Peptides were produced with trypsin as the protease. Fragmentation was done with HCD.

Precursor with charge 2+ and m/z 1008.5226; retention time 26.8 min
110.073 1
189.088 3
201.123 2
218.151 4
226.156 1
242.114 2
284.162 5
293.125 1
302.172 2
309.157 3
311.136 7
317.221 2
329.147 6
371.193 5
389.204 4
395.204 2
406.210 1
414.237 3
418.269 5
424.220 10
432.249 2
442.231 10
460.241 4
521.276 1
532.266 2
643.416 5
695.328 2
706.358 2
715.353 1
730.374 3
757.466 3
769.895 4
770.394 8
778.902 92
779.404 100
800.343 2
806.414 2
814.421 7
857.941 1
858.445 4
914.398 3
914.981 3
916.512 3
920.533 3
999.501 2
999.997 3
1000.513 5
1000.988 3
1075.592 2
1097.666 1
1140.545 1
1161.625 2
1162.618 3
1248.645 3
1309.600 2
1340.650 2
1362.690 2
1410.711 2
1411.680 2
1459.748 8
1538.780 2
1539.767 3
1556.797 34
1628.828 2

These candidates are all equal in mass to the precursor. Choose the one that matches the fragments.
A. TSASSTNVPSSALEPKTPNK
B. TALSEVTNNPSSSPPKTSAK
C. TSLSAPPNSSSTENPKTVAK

Option C: TSLSAPPNSSSTENPKTVAK.

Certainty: secure, 99%
Marked peaks: 189.088 [b2], 201.123 [y2-17], 218.151 [y2], 226.156 [int PK], 284.162 [b3-18], 302.172 [b3], 309.157 [int PPN], 317.221 [y3], 371.193 [b4-18], 389.204 [b4], 418.269 [y4], 432.249 [a5], 442.231 [b5-18], 460.241 [b5], 643.416 [y6], 730.374 [y14^2], 757.466 [y7], 769.895 [y15-18^2], 770.394 [y15-17^2], 778.902 [y15^2], 779.404 [y15^2 iso1], 814.421 [y16^2], 857.941 [y17^2], 999.997 [parent-17^2], 1161.625 [y11], 1248.645 [y12], 1362.690 [y13], 1459.748 [y14], 1538.780 [y15-18], 1539.767 [y15-17], 1556.797 [y15]